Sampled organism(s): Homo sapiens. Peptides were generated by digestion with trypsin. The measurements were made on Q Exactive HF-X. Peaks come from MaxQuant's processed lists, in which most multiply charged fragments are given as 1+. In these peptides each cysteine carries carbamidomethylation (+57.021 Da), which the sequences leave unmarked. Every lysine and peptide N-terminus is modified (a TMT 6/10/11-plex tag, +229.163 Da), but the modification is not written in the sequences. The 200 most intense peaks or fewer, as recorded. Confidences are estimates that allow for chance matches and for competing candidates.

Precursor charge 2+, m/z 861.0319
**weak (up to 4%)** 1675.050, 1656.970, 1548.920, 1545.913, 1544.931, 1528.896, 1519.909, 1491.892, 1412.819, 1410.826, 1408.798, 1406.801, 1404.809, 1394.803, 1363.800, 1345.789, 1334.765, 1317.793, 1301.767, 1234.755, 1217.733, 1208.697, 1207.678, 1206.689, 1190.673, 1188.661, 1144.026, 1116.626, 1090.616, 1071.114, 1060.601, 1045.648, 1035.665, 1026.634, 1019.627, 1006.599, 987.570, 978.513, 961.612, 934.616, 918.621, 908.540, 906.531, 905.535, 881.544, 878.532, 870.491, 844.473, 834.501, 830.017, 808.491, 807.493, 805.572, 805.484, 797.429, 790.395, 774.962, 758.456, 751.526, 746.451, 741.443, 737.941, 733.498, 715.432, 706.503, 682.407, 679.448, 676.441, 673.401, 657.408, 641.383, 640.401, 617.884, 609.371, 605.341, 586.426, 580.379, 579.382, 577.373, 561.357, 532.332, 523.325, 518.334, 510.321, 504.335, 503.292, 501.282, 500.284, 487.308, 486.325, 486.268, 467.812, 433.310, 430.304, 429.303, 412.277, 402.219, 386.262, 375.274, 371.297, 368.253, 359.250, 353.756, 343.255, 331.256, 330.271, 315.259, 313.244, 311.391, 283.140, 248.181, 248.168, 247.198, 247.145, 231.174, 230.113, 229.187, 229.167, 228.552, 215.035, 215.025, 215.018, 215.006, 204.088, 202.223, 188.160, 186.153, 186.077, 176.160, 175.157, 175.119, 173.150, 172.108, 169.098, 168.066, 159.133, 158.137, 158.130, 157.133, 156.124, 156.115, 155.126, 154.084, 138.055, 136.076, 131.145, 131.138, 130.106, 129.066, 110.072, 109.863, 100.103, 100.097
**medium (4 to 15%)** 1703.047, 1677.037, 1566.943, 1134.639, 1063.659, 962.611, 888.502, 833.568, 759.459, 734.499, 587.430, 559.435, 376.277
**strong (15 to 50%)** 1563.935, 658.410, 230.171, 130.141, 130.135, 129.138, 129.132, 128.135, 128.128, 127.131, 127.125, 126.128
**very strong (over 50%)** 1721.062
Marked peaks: 376.277 is y1 +K, 504.335 is y2 +Q, 561.357 is y3 +G, 658.410 is y4 +P, 759.459 is y5 +T, 888.502 is y6 +E, 987.570 is y7 +V, 1134.639 is y8 +F, 587.430 is b1 +K, 734.499 is b2 +F, 833.568 is b3 +V, 962.611 is b4 +E, 1063.659 is b5 +T, 532.332 is b5++, 1217.733 is b7 +PG, 609.371 is b7++, 1345.789 is b8 +Q, 673.401 is b8++, 359.250 is y1-NH3, 486.325 is y2-H2O, 487.308 is y2-NH3, 640.401 is y4-H2O, 641.383 is y4-NH3, 741.443 is y5-H2O, 870.491 is y6-H2O, 1116.626 is y8-H2O, 1045.648 is b5-H2O, 523.325 is b5-H2O++, 559.435 is a1, 706.503 is a2, 805.572 is a3, 934.616 is a4, 1035.665 is a5, 1317.793 is a8, 1721.062 is precursor, 283.140 is internal PGQ, 230.171 is whole tag, 126.128 is reporter, 127.125 is reporter, 127.131 is reporter, 128.128 is reporter, 128.135 is reporter, 129.132 is reporter, 129.138 is reporter, 130.135 is reporter, 130.141 is reporter, 131.138 is reporter, 131.145 is reporter, 231.174 is whole tag iso1
Suggested sequence: KFVETPGQK - 0.99
Modifications: only the fixed ones
Formula: C71[13C]12H136N15[15N]3O20
Error: +0.0 ppm
Bonds covered: 8 of 8
From protein: Lupus La protein (SSB, P05455)
Taxon: Homo sapiens
Measured neutral mass: 1720.049 Da